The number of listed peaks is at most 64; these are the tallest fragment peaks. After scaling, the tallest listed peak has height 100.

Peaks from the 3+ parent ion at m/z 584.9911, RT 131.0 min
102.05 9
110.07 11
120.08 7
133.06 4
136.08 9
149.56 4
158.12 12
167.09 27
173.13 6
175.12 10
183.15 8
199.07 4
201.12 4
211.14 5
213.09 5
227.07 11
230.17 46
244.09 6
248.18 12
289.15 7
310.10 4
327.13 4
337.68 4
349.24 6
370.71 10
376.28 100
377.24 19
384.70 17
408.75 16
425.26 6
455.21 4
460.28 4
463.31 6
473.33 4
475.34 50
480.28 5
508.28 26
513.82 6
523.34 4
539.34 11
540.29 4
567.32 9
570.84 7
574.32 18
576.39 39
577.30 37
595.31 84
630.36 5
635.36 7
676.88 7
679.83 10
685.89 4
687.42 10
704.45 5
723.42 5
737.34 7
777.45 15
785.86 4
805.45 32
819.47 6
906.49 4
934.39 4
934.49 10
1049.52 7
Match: (tmt)-FMSPLEDQTVK(tmt)
Certainty: almost certain, 99%
Mods: a TMT 6/10/11-plex tag on the N-terminus and a TMT 6/10/11-plex tag on K11; Elemental formula: C73[13C]8H131N15[15N]2O23S; Monoisotopic mass: 1751.9534 Da; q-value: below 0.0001; Measured neutral mass: 1751.951 Da
Ion assignments: y1 376.28 | b3 595.31 | y2 475.34 | intact tag 230.17 | y3 576.39 | b3-H2O 577.30 | b5 805.45 | b2 508.28 | b1 377.24 | a5 777.45 | b6 934.49 | y4-NH3 687.42 | a3 567.32 | E immonium 102.05 | int PL-CO 183.15 | b7 1049.52 | F immonium 120.08 | int DQ 244.09 | y5 819.47 | int TV-CO 173.13 | a1 349.24 | y4 704.45 | int PL 211.14 | a2 480.28 | a6 906.49 | int PLED 455.21 | int TV 201.12

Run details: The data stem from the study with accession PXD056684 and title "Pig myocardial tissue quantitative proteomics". Taxon: Sus scrofa domesticus. Enzyme: trypsin. The instrument in this experiment was Orbitrap Fusion; ions were fragmented by HCD.